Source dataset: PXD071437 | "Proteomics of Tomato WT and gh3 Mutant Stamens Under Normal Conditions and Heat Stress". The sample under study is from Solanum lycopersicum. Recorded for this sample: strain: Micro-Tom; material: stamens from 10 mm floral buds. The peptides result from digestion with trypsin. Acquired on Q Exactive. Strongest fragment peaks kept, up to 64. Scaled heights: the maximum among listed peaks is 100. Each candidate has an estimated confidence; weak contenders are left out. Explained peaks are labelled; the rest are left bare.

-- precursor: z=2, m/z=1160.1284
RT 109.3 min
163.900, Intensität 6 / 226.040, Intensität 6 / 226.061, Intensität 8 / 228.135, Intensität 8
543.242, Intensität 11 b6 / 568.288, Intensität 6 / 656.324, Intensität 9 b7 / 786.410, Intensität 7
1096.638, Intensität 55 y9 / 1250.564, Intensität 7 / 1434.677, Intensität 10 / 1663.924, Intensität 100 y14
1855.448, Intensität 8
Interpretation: GDLGAELPIEEVPLLQEDIIR
How sure: 0.60
Other possibilities: another sequence or form - 0.40